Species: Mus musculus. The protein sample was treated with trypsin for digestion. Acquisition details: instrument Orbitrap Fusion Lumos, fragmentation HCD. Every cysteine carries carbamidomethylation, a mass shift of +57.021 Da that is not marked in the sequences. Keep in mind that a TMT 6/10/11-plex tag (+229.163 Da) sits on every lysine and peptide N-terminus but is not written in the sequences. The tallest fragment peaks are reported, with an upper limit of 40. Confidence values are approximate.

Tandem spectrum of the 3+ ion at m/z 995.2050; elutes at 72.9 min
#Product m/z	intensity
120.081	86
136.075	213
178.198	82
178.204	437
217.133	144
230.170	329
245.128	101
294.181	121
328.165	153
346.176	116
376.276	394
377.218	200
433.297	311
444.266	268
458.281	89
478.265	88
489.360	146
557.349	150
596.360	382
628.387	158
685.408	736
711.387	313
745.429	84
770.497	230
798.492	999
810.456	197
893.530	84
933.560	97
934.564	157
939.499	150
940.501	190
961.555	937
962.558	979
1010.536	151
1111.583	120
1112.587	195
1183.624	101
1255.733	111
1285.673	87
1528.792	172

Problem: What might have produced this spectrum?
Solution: VDIAGIYPPVTTPFTATAEVDYGK (confidence 0.99)

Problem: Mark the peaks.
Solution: 120.08 [imm. F]; 136.08 [imm. Y]; 217.13 [int PF-28]; 230.17 [tag ion]; 245.13 [int PF]; 294.18 [int PPV]; 328.17 [int TPF-18]; 346.18 [int TPF]; 376.28 [y1]; 433.30 [y2]; 444.27 [b2]; 557.35 [b3]; 596.36 [y3]; 628.39 [b4]; 685.41 [b5]; 711.39 [y4]; 770.50 [a6]; 798.49 [b6]; 810.46 [y5]; 933.56 [a7]; 939.50 [y6]; 961.56 [b7]; 962.56 [b7 13C]; 1010.54 [y7]; 1111.58 [y8]

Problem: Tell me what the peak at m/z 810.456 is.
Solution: m/z 810.456, ion y5, the last 5 residues (VDYGK), charge 1+.

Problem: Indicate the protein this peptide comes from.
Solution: 4-hydroxy-2-oxoglutarate aldolase, mitochondrial (Hoga1, Q9DCU9), residues 27 to 50.

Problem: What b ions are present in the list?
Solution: b2, b3, b4, b5, b6 and b7.

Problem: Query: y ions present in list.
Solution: y1, y2, y3, y4, y5, y6, y7 and y8.